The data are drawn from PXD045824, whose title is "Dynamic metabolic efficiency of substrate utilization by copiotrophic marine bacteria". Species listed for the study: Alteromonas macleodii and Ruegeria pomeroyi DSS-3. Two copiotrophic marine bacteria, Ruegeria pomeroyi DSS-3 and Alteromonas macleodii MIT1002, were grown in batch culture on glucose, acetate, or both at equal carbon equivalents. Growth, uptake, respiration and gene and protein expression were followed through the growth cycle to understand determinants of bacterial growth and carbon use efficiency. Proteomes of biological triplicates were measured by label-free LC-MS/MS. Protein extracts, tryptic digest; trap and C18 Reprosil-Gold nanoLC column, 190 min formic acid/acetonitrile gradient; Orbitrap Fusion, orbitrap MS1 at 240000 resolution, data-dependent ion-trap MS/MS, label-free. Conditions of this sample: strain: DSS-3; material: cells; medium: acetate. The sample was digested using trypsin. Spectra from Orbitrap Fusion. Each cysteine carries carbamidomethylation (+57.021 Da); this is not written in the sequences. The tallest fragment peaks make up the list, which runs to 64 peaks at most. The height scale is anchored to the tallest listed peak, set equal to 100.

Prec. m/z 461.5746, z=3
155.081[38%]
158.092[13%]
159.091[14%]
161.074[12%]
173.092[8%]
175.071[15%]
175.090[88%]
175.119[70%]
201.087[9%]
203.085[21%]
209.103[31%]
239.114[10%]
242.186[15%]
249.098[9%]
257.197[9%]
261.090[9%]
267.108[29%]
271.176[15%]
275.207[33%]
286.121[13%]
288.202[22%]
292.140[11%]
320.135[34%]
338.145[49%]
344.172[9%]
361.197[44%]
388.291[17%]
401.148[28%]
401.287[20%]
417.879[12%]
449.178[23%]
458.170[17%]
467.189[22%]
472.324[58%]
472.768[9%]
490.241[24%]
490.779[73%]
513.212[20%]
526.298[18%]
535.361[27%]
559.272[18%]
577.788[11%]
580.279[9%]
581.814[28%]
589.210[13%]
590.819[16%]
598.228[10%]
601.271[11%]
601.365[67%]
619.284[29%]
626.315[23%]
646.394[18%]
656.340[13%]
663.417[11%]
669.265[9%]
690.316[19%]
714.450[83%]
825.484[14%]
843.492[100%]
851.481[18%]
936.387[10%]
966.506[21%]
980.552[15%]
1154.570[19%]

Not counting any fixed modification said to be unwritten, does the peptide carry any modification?
The answer is no.

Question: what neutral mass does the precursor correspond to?
1381.702 Da, the result of (m/z minus 1.00728) times 3.

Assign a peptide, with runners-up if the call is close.
AMEAHEIEALIR
Conf.: 99%

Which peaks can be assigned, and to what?
y1-NH3: 158.092
internal-EA-CO: 173.092
a2: 175.090
y1: 175.119
internal-EA: 201.087
b2: 203.085
internal-AH: 209.103
internal-HE-CO: 239.114
internal-HE-H2O: 249.098
internal-ME: 261.090
internal-HE: 267.108
y2-NH3: 271.176
y2: 288.202
internal-EAH-H2O: 320.135
internal-EAH: 338.145
y3: 401.287
internal-EAHE: 467.189
y4: 472.324
y8++: 490.779
y9++: 526.298
y10-H2O++: 581.814
y10++: 590.819
y5: 601.365
y11++: 656.340
b6: 669.265
y6: 714.450
y7-H2O: 825.484
y7: 843.492
y8: 980.552
Probable second peptide in the scan: MPGMDGMQFLKK (3+, m/z 461.56): y2 275.207, b3 286.121, y3 388.291, y4 535.361, b6 589.210, y5 663.417, y7 851.481, y8 966.506, y10 1154.570